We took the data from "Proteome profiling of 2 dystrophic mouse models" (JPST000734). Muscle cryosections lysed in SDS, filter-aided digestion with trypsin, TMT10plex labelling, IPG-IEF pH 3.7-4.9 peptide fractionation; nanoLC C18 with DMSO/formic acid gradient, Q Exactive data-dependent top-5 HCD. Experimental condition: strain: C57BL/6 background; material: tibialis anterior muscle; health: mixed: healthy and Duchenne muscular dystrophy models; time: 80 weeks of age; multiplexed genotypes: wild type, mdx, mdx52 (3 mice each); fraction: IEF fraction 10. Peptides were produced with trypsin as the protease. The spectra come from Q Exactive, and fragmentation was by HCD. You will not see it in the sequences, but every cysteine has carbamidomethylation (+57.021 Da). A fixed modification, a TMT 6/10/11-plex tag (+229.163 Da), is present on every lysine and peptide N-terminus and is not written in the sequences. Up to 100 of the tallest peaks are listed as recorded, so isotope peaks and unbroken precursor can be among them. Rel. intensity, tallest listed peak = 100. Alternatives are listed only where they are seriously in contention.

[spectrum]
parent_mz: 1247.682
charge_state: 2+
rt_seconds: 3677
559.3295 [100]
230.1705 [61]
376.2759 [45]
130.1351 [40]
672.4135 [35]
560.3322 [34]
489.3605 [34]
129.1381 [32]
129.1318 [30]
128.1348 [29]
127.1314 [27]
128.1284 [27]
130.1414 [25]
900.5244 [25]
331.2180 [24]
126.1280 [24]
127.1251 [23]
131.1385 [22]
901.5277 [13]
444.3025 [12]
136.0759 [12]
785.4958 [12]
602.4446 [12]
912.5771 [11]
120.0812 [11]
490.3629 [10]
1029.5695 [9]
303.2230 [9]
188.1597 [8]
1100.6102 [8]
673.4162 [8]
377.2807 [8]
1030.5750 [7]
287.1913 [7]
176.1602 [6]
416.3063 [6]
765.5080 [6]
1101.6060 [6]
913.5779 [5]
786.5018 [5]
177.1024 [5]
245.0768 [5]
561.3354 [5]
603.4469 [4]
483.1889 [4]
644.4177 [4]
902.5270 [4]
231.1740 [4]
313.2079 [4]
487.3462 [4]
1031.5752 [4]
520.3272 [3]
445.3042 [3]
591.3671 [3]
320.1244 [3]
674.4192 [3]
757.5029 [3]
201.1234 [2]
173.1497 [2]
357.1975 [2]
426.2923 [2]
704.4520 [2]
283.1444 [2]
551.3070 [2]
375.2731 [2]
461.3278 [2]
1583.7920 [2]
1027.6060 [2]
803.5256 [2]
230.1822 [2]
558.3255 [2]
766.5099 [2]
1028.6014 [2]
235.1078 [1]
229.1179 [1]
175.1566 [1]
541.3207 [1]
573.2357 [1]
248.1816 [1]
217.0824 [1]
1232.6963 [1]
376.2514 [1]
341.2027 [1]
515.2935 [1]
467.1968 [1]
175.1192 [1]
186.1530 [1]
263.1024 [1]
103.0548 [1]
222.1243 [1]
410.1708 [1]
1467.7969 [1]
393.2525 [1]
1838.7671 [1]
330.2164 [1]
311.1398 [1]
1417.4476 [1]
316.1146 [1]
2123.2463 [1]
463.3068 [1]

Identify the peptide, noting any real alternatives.
TLDLIDEAYGFDFYILK, probability 99%

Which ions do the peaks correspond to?
120.0812 = immonium F, 126.1280 = tag reporter, 127.1251 = tag reporter, 127.1314 = tag reporter, 128.1284 = tag reporter, 128.1348 = tag reporter, 129.1318 = tag reporter, 129.1381 = tag reporter, 130.1351 = tag reporter, 130.1414 = tag reporter, 131.1385 = tag reporter, 136.0759 = immonium Y, 201.1234 = internal-LD-28, 217.0824 = internal-DE-28, 229.1179 = internal-LD, 230.1705 = whole tag, 231.1740 = whole tag iso1, 235.1078 = internal-AY, 245.0768 = internal-DE, 263.1024 = internal-FD, 283.1444 = internal-FY-28, 303.2230 = a(1), 311.1398 = internal-FY, 316.1146 = internal-DEA, 320.1244 = internal-GFD, 331.2180 = b(1), 376.2759 = y(1), 377.2807 = y(1) iso1, 410.1708 = internal-FDF, 416.3063 = a(2), 426.2923 = b(2)-18, 444.3025 = b(2), 445.3042 = b(2) iso1, 467.1968 = internal-GFDF, 483.1889 = internal-YGFD, 489.3605 = y(2), 490.3629 = y(2) iso1, 541.3207 = b(3)-18, 559.3295 = b(3), 560.3322 = b(3) iso1, 561.3354 = b(3) iso2, 573.2357 = internal-FDFY, 602.4446 = y(3), 603.4469 = y(3) iso1, 644.4177 = a(4), 672.4135 = b(4), 673.4162 = b(4) iso1, 674.4192 = b(4) iso2, 757.5029 = a(5), 765.5080 = y(4), 766.5099 = y(4) iso1, 785.4958 = b(5), 786.5018 = b(5) iso1, 900.5244 = b(6), 901.5277 = b(6) iso1, 902.5270 = b(6) iso2, 912.5771 = y(5), 913.5779 = y(5) iso1, 1027.6060 = y(6), 1028.6014 = y(6) iso1, 1029.5695 = b(7), 1030.5750 = b(7) iso1, 1031.5752 = b(7) iso2, 1100.6102 = b(8), 1101.6060 = b(8) iso1

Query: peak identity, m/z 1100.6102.
The signal at m/z 1100.6102 is annotated b(8): the first 8 residues (TLDLIDEA), charge 1+.

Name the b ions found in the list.
b1, b2, b3, b4, b5, b6, b7 and b8.

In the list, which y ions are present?
y1, y2, y3, y4, y5 and y6.

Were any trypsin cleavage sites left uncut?
No site was missed.